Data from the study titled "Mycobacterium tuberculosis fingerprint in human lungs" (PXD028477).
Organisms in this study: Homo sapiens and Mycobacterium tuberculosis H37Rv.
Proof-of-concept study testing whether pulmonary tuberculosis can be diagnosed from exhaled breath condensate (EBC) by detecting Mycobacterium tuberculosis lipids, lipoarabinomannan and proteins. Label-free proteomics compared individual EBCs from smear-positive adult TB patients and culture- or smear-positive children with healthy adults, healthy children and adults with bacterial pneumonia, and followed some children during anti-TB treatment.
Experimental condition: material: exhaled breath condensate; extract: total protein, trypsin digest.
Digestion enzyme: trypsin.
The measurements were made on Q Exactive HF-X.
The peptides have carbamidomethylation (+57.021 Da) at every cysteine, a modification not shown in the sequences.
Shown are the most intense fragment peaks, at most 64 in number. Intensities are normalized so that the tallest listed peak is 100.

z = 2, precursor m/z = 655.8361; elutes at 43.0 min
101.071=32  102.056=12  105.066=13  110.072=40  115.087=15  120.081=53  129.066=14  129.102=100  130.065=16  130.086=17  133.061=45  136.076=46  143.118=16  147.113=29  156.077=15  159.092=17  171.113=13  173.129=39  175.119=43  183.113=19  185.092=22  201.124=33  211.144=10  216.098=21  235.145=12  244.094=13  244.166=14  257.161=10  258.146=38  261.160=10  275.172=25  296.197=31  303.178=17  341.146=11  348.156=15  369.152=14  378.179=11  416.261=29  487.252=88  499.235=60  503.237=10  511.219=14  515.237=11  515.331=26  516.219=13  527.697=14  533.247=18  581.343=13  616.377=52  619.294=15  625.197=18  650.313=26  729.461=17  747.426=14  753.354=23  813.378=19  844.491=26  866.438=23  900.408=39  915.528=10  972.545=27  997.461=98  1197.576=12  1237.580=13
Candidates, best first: {"ISLPSYYPDQK": "99%"}
Modifications: none | Elemental formula: C61H91N13O19 | Calculated monoisotopic mass: 1309.6554 Da | Error: +1.7 ppm | Bonds covered: 9 of 10 | Observed mass: 1309.658 Da
Fragment matches: imm. Q = 101.071 | y1-H2O = 129.102 | y1-NH3 = 130.086 | imm. Y = 136.076 | y1 = 147.113 | a2 = 173.129 | b2-H2O = 183.113 | b2 = 201.124 | y2-H2O = 257.161 | y2-NH3 = 258.146 | y2 = 275.172 | b3-H2O = 296.197 | internal-PDQ = 341.146 | internal-PSY = 348.156 | y4 = 487.252 | y8++ = 499.235 | internal-PSYY = 511.219 | y5 = 650.313 | y6 = 813.378 | y7 = 900.408 | y8 = 997.461 | y10 = 1197.576